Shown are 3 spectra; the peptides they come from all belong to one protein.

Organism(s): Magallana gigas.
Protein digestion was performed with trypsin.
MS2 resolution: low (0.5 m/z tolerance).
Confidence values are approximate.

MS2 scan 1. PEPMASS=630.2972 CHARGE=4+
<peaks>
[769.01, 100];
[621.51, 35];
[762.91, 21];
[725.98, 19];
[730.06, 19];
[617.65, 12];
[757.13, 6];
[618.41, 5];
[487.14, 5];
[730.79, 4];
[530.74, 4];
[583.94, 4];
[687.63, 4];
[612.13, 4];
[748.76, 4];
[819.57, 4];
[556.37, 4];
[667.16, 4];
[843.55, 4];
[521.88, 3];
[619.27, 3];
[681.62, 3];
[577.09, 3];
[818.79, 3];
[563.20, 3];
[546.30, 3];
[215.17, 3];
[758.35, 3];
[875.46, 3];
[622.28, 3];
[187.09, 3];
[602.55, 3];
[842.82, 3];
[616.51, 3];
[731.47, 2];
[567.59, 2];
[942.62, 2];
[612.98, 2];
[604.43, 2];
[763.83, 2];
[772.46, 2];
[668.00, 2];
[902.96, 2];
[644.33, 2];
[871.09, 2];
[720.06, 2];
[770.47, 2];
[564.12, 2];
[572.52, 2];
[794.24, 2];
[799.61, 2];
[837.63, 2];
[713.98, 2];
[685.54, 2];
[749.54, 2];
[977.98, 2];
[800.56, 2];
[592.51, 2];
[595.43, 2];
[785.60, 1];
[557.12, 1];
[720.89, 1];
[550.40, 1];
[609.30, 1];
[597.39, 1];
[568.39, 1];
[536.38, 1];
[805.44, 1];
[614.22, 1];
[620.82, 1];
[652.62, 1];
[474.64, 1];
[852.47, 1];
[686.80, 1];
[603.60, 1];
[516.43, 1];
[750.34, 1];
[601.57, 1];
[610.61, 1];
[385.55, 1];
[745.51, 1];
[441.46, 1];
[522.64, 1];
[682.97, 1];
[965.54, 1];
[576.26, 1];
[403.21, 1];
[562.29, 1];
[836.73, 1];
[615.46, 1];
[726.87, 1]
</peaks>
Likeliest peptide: DVEDEEDWIREKEPIASSTNR
Chance of being right: 90%
Matched peaks: 616.51 (y11++), 725.98 (y18+++), 769.01 (y19+++), 215.17 (b2), 942.62 (b15++), 546.30 (y5-H2O), 762.91 (y19-H2O+++), 187.09 (a2)

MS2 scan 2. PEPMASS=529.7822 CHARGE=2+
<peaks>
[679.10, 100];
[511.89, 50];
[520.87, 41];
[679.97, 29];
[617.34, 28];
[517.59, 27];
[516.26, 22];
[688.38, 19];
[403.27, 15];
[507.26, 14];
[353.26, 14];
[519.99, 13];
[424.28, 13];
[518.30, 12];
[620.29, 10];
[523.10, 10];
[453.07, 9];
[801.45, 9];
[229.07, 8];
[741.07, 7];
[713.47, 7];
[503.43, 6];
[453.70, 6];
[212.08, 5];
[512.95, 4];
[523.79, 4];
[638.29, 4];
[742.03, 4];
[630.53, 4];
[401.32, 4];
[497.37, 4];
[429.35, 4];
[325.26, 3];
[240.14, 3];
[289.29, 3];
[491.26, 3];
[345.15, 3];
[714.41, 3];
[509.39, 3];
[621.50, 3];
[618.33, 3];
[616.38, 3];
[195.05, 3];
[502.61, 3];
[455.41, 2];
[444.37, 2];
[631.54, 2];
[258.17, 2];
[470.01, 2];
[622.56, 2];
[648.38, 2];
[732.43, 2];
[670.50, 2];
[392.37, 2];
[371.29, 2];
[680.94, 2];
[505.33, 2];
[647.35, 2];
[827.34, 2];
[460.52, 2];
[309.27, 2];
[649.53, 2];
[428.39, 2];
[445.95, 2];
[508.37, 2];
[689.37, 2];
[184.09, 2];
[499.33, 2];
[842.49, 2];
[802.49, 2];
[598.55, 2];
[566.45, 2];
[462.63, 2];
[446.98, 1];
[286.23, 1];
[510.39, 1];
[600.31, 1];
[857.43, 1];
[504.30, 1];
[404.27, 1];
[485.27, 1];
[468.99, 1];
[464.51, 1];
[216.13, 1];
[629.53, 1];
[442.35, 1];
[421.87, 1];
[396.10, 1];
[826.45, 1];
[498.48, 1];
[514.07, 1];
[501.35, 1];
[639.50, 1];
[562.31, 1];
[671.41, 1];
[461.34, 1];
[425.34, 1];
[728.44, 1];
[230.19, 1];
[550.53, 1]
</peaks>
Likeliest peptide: EQIATLNNR
Chance of being right: 99%
Matched peaks: 289.29 (y2), 403.27 (y3), 516.26 (y4), 617.34 (y5), 688.38 (y6), 801.45 (y7), 401.32 (y7++), 258.17 (b2), 240.14 (b2-H2O), 353.26 (b3-H2O), 424.28 (b4-H2O), 638.29 (b6-H2O), 520.87 (precursor-H2O++), 404.27 (y3 isotope), 425.34 (b4-H2O isotope), 618.33 (y5 isotope), 689.37 (y6 isotope), 802.49 (y7 isotope)

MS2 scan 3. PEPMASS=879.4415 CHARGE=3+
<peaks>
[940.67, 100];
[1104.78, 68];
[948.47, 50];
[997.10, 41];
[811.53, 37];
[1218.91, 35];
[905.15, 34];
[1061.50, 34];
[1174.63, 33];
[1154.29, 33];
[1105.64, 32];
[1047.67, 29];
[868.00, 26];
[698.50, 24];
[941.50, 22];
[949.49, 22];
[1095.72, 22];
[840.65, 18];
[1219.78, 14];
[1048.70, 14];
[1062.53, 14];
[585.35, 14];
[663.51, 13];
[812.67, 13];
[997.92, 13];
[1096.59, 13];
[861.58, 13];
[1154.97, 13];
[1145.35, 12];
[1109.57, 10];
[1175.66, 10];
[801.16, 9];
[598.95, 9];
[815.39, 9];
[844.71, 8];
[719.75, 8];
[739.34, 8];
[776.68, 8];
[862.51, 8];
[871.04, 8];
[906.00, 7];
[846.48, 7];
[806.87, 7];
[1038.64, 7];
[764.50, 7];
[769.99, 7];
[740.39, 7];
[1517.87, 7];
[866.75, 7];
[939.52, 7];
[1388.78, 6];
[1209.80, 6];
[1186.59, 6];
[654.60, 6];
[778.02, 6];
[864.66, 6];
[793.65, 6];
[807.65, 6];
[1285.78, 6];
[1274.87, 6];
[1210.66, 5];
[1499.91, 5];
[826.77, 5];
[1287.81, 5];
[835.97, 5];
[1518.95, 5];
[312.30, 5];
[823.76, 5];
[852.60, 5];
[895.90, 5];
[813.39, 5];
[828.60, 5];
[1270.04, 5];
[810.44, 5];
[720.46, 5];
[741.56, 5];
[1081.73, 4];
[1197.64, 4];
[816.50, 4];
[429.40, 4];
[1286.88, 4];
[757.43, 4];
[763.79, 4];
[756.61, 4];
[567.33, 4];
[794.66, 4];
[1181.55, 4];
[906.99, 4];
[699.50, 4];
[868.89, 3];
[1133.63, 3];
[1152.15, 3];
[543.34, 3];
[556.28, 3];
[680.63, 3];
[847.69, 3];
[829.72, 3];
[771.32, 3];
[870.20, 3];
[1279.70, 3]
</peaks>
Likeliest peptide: VTEVNTLAEQLIEDEHPEEATIR
Chance of being right: 99%
Matched peaks: 815.39 (y7), 598.95 (y10++), 663.51 (y11++), 719.75 (y12++), 776.68 (y13++), 840.65 (y14++), 905.15 (y15++), 940.67 (y16++), 997.10 (y17++), 1047.67 (y18++), 1104.78 (y19++), 1154.29 (y20++), 1218.91 (y21++), 429.40 (b4), 543.34 (b5), 757.43 (b7), 828.60 (b8), 1095.72 (y19-H2O++), 1145.35 (y20-H2O++), 739.34 (b7-H2O), 810.44 (b8-H2O), 939.52 (b9-H2O), 816.50 (y7 isotope), 829.72 (b8 isotope)

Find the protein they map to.
Spectrin alpha chain (CGI_10025721, K1R401).